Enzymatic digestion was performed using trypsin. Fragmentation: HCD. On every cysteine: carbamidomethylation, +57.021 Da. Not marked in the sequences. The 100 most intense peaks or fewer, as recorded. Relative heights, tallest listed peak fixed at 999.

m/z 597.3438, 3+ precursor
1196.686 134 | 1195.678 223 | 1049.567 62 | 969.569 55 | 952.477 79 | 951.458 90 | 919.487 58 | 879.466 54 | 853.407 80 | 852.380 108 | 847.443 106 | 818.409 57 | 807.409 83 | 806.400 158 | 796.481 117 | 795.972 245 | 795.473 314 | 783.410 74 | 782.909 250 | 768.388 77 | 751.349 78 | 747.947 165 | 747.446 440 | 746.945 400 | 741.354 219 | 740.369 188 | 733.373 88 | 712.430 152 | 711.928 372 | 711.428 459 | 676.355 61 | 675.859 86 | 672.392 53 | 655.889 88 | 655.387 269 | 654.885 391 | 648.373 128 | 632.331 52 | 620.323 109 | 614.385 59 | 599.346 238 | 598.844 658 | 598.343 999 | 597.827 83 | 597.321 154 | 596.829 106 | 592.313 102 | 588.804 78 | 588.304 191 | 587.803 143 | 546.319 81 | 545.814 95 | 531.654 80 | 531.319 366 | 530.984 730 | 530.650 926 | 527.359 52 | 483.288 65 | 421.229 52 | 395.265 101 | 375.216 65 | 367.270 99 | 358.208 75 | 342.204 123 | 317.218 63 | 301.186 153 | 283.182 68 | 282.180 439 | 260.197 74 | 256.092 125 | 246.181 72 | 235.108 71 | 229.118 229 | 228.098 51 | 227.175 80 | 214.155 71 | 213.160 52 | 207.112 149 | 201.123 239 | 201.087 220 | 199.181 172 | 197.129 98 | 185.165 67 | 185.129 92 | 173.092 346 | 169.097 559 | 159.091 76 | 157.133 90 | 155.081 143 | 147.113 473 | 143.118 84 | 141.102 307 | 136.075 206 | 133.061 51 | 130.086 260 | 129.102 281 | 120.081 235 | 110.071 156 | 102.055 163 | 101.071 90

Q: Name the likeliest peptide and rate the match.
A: AEPAIIPATRNEPIGLK
How sure: 99%

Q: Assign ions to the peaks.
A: imm. E (102.06), y1-H2O (129.10), y1-NH3 (130.09), y1 (147.11), a2 (173.09), b2 (201.09), y2 (260.20), int. PAI (282.18), int. PAI 13C (283.18), y3 (317.22), int. PAII (395.27), y5 (527.36), y15(3+) (530.65), y15(3+) 13C (530.98), y15(3+) 13C2 (531.32), y15(3+) 13C3 (531.65), y12(2+) (654.89), y12(2+) 13C (655.39), y12(2+) 13C2 (655.89), y13(2+) (711.43), y13(2+) 13C (711.93), y13(2+) 13C2 (712.43), y14(2+) (746.95), y14(2+) 13C (747.45), y14(2+) 13C2 (747.95), y15(2+) (795.47), y15(2+) 13C (795.97), y11 (1195.68), y11 13C (1196.69)